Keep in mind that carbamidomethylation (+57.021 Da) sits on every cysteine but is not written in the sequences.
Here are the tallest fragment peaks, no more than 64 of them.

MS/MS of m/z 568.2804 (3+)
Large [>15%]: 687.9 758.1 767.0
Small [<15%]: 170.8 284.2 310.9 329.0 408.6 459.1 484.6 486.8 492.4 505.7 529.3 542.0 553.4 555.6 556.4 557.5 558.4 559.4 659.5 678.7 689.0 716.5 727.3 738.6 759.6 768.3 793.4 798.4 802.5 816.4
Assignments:
| m/z | ion |
|---|---|
| 767.0 | y15^2 |
| 687.9 | y13^2 |
| 758.1 | y15-18^2 or y15-17^2 |
| 505.7 | y15-18^3 |
| 793.4 | y16-18^2 |
| 802.5 | y16^2 |
| 529.3 | y16-18^3 |
| 329.0 | b4 |
| 738.6 | y14^2 |
| 170.8 | b2 |
ID: VAGTPSSSEAPASEREK 90%
PTMs: none | Formula: C69H115N21O29 | Precursor mass error: +1.4 ppm | Explained intensity: 87% | Cleavages seen: 4 of 16 | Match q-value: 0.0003 | Protein: Glycoside hydrolase family 2 sugar binding (Amuc_0539, B2UP07) | Residues: 868-884 | Protein's organism: Akkermansia muciniphila | Measured neutral mass: 1701.819 Da | Order not shown by the fragments: P5-K17

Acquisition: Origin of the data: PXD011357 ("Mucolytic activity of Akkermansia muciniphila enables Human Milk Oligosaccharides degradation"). This one is from Akkermansia muciniphila ATCC BAA-835. Sample details: strain: Muc T (ATCC BAA-835); material: cells; genotype: wild type; medium: basal medium with 0.5% purified mucin; time: 15 h. Enzyme used for proteolysis: trypsin. These are CID spectra acquired on LTQ Orbitrap. Fragment masses are of low resolution, good to about 0.5 m/z.